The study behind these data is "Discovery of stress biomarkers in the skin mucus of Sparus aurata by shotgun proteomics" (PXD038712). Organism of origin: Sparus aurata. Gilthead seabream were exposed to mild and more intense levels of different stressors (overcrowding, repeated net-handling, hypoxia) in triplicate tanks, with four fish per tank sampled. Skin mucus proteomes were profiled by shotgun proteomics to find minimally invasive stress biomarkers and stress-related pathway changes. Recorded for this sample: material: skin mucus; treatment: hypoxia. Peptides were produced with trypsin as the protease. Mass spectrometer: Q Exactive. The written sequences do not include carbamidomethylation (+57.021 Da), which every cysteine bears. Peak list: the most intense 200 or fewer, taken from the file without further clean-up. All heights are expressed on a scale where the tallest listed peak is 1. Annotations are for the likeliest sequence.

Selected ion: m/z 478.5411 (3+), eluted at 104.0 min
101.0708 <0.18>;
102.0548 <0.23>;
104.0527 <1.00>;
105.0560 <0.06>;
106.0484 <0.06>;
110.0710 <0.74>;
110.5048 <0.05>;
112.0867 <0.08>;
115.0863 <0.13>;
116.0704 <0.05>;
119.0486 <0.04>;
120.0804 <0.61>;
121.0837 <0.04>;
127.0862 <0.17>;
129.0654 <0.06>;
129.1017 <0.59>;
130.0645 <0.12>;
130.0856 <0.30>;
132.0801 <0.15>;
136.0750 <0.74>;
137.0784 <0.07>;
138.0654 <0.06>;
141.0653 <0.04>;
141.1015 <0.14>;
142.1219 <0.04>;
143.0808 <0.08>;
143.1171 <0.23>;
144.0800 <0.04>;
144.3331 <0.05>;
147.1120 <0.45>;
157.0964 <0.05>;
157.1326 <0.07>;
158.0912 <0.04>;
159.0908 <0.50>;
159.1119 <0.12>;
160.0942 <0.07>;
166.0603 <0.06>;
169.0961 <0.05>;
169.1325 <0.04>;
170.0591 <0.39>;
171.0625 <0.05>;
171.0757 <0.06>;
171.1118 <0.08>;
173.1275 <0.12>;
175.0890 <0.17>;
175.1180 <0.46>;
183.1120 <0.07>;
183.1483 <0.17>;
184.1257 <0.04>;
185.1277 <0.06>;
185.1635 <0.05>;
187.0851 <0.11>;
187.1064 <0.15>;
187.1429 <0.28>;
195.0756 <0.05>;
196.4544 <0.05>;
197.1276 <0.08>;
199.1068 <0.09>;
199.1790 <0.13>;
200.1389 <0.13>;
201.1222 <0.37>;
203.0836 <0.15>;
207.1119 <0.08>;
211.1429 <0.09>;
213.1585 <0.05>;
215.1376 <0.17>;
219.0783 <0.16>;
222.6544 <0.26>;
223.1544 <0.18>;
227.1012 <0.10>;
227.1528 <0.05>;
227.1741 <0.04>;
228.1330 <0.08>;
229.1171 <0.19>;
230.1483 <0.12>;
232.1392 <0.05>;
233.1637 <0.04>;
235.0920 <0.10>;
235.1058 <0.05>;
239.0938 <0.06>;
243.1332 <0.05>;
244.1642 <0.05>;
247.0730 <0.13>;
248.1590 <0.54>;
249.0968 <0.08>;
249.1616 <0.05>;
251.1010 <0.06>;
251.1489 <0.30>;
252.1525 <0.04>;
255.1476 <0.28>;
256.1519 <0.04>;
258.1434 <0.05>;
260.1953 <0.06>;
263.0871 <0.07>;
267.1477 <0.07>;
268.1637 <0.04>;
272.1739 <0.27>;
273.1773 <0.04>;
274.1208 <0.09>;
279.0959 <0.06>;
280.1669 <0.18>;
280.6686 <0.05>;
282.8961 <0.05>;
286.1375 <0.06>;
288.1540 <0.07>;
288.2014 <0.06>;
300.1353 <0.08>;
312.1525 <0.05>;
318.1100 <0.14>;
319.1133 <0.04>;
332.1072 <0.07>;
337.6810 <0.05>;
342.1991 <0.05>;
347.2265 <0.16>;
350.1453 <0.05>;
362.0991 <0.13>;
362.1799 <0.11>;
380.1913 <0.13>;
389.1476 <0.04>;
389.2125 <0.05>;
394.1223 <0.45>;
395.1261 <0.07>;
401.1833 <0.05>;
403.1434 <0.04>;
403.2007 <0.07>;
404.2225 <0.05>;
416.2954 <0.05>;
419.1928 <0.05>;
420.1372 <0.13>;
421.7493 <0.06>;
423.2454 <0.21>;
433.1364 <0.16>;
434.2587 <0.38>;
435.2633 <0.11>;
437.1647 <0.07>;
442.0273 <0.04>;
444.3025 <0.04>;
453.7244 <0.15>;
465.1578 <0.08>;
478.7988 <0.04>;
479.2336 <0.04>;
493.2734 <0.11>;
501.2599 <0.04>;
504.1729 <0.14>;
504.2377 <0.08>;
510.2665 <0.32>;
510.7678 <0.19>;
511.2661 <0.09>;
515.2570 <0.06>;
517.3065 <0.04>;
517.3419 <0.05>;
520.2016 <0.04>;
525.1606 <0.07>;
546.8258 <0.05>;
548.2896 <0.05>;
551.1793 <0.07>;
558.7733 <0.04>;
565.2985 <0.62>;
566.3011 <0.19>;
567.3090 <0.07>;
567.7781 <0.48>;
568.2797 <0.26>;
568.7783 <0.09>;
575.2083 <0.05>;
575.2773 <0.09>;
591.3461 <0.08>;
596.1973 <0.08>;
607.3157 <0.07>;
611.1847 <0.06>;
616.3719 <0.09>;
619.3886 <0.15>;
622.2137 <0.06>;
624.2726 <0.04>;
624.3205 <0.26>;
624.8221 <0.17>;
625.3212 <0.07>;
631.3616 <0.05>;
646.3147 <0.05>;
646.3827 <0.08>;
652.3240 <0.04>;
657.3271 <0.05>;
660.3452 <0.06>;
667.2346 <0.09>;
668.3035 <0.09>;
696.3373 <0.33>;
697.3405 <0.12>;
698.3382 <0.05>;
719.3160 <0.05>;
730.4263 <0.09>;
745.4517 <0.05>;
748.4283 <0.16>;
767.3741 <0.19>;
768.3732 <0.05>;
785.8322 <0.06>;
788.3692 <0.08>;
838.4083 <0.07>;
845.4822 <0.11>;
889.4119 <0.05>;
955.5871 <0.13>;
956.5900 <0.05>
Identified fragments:
- y1, 147.11
- y2, 248.16
- y3, 347.23
- y4, 434.26
- y5, 565.30
- y6, 696.34
- y7, 767.37
- y8, 838.41
- b2, 279.10
- b3, 394.12
- b4, 525.16
- b5, 596.20
- b6, 667.23
- y1-H2O, 129.10
- y1-NH3, 130.09
- y2-H2O, 230.15
- y2-NH3^2+, 116.07
- a2, 251.10
- internal MAA, 274.12
- internal SVT, 288.15
- internal DMA, 318.11
- internal DDM, 362.10
- internal DMAA, 389.15
- internal MSVT, 419.19
- internal DDMA, 433.14
- M immonium, 104.05
- Y immonium, 136.08
- M immonium 13C, 105.06
- Y immonium 13C, 137.08
- y2 13C, 249.16
- internal DMA 13C, 319.11
- b3 13C, 395.13
- y4 13C, 435.26
- y5 13C, 566.30
- y5 13C2, 567.31
- y6 13C, 697.34
- y6 13C2, 698.34
- y7 13C, 768.37
Candidate sequences:
* YDDMAAAMMSVTK - 99%
Molecular formula: C59H96N14O21S3
Calculated mass: 1432.6037 Da
Share of listed intensity explained: 31%
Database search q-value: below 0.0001
Species: Sparus aurata
Order taken from the database: Y1-D2